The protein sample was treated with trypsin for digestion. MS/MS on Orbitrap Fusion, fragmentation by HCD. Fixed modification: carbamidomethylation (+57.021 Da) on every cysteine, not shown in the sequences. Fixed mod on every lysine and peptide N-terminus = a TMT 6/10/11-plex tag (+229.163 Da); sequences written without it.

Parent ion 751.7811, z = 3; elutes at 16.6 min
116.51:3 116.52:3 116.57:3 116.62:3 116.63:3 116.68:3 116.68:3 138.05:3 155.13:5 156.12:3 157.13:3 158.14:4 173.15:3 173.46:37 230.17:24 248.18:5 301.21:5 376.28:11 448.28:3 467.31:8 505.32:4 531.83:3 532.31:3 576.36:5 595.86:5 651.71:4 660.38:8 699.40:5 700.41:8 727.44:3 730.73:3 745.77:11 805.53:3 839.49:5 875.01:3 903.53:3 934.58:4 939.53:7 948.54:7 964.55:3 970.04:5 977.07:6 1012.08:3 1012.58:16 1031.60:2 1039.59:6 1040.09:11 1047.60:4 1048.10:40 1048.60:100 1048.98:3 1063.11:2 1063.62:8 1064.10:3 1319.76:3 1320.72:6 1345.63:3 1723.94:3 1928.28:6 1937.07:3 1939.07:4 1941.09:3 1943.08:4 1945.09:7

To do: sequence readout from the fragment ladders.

From precursor m/z 751.7811 and charge 3+, the neutral mass comes to 2252.321 Da.

y ladder, starting at 19.018 for water plus a proton, read from the C-terminus:
y1 376.28: +357.26 = K(+229.16)
y2 505.32: +129.04 = E
y3 576.36: +71.04 = A
y? 1319.76: +743.40 = an unread stretch
Delta mass, final y ion to intact peptide (MH+): 933.57 = an unread stretch

Reading from the N-terminal end, the b series starts at a proton (1.007):
b1 301.21: +300.20 = A with the terminal +229.16
b2 448.28: +147.07 = F
b3 805.53: +357.25 = K(+229.16)
b4 934.58: +129.05 = E
b5 1063.62: +129.04 = E
b7 1320.72: +257.10 = tentatively A + W, or C(+57.02) + P, or E + Q, order unknown

Between the cleavages of b 1320.72 and y 576.36, by the precursor mass: 357.26 = K(+229.16)

That gives AFKEE<257.10>KAEK; these steps do not settle the rest.

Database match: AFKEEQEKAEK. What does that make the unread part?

257.10 Da is QE, whose residues add up to 257.101.
Its calculated mass is 2252.319 Da, and the precursor gives 2252.321.

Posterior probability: 99%
Fragment ions: 230.17 intact tag, 301.21 b1, 376.28 y1, 448.28 b2, 467.31 y4++, 505.32 y2, 531.83 y5++, 532.31 b5++, 576.36 y3, 595.86 y6++, 651.71 y10+++, 660.38 y7++, 745.77 precursor-H2O+++, 805.53 b3, 839.49 b8++, 875.01 b9++, 903.53 y9++, 934.58 b4, 939.53 b10++, 977.07 y10++, 1063.62 b5, 1319.76 y7, 1320.72 b7